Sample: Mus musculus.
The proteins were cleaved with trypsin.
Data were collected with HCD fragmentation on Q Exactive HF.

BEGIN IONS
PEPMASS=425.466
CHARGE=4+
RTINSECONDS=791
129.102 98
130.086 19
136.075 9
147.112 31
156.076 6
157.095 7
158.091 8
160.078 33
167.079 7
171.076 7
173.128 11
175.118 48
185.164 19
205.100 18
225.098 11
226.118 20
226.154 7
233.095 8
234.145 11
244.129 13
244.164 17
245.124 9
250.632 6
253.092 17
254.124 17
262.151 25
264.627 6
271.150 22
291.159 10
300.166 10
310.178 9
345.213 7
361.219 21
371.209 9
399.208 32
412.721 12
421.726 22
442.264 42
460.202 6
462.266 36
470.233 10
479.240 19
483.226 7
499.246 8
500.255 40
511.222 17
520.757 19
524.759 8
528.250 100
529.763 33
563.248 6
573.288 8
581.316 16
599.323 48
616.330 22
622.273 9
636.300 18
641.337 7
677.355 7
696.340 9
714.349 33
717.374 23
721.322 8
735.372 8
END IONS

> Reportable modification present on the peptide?
No, nothing to report.

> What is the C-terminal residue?
The residue is arginine (R).

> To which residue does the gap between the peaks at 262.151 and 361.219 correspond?
The gap amounts to 99.068; the matching residue is valine (V) at residue mass 99.068.

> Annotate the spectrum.
175.118: y1, 262.151: y2, 361.219: y3, 462.266: y4, 599.323: y5, 300.166: y5^2, 714.349: y6, 421.726: y7^2, 479.240: y8^2, 529.763: y9^2, 271.150: b2, 399.208: b3, 528.250: b4, 264.627: b4^2, 641.337: b5, 158.091: y1-NH3, 245.124: y2-NH3, 581.316: y5-H2O, 291.159: y5-H2O^2, 696.340: y6-H2O, 412.721: y7-H2O^2, 470.233: y8-H2O^2, 520.757: y9-H2O^2, 254.124: b2-NH3, 511.222: b4-NH3, 371.209: a3, 500.255: a4, 225.098: internal DH-CO, 244.129: internal DK, 253.092: internal DH, 460.202: internal TDKD

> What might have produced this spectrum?
NRQEITDKDHTVSR (99%)

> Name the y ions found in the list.
y1, y2, y3, y4, y5, y6, y7, y8 and y9.

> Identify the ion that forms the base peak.
m/z: 528.250 | Ion: b4 | Description: the first 4 residues (NRQE), charge 1+